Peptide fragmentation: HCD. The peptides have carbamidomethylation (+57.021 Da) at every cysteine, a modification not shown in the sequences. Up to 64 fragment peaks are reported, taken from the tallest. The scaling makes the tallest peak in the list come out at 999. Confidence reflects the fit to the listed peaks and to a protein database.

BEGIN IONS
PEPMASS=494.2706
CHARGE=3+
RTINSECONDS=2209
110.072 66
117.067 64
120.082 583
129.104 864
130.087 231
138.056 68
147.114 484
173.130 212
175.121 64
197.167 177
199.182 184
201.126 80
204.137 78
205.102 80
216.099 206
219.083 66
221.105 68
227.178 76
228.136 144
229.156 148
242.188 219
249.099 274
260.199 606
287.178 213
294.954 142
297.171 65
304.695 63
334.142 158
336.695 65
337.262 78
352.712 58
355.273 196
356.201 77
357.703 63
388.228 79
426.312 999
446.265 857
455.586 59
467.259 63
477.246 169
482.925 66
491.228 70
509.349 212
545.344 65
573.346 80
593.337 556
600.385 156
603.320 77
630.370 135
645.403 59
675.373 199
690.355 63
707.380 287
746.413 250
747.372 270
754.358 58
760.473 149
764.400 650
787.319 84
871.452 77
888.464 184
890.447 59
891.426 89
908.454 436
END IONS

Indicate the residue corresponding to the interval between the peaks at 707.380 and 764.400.
Here the gap is 57.020, a match for glycine (G) with its residue mass of 57.021.

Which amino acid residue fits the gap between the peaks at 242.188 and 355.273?
The step is 113.085; leucine or isoleucine (L/I) has residue mass 113.084 and matches it.

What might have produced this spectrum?
KLLAM(ox)GSGNFGEIK
Est. probability: 0.99

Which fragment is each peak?
426.312	b_4
129.104	y_1-H2O
446.265	y_4
764.400	y_7
260.199	y_2
120.082	Imm-F
593.337	y_5
147.114	y_1
908.454	y_9
707.380	y_6
747.372	y_7-NH3
130.087	y_1-NH3
242.188	b_2
287.178	b_5^2
509.349	b_5-CH4SO
355.273	b_3
888.464	b_9
199.182	LL-CO internal
334.142	FGE internal
630.370	b_6
891.426	y_9-NH3
573.346	b_5
337.262	b_3-H2O
227.178	LL internal
219.083	AM(ox) internal
297.171	y_5^2
690.355	y_6-NH3
890.447	y_9-H2O

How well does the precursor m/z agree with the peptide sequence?
Calculated m/z 494.2658 implies an error of +9.7 ppm.

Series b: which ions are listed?
b2, b3, b4, b5, b6 and b9.

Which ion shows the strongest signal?
Peak at m/z 426.312, assigned b_4: the first 4 residues (KLLA), charge 1+.